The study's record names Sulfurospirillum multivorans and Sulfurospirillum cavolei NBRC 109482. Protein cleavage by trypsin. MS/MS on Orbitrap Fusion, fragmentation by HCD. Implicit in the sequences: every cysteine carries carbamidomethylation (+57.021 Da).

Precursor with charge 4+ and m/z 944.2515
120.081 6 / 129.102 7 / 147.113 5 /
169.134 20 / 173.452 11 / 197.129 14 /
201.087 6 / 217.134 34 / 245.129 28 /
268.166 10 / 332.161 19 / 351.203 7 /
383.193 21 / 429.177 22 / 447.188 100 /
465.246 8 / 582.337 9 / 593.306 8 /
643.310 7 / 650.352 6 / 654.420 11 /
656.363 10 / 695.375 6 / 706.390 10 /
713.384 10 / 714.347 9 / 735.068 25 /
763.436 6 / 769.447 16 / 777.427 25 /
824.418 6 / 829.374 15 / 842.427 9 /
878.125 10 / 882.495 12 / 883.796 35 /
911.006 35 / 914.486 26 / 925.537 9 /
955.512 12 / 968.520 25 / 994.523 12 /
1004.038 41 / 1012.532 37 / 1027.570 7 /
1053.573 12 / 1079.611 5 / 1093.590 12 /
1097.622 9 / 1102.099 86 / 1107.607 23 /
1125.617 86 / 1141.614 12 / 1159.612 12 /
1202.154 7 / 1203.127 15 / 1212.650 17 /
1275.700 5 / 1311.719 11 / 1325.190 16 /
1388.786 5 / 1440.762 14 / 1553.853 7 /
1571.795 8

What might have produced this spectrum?
#1 EAGVDKLELGIPFSDPVADGPIIEVANLHALQNGFK (firm)

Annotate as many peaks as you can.
120.081 F immonium, 129.102 y1-H2O+, 147.113 y1+, 169.134 internal PV-CO, 197.129 internal PV, 201.087 b2+, 217.134 internal PF-CO, 245.129 internal PF, 268.166 internal GIP, 332.161 internal PFS, 351.203 y3+, 383.193 internal DPVA, 447.188 internal PFSD, 465.246 y4+, 593.306 y5+, 643.310 internal PFSDPV, 656.363 y12++, 695.375 b7-H2O+, 706.390 y6+, 713.384 b7+, 735.068 y21+++, 777.427 y7+, 824.418 b8-H2O+, 842.427 b8+, 882.495 y16++, 883.796 y25+++, 911.006 y17++, 914.486 y8+, 955.512 b9+, 968.520 y18++, 994.523 b10-H2O+, 1004.038 y19++, 1012.532 b10+, 1027.570 y9+, 1053.573 y20++, 1093.590 y21-NH3++, 1097.622 a11+, 1102.099 y21++, 1107.607 b11-H2O+, 1125.617 b11+, 1141.614 y10+, 1159.612 y22++, 1203.127 y23++, 1212.650 y11+, 1311.719 y12+, 1325.190 y25++, 1440.762 y13+, 1553.853 y14+, 1571.795 b15+

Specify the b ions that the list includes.
b2, b7, b8, b9, b10, b11 and b15.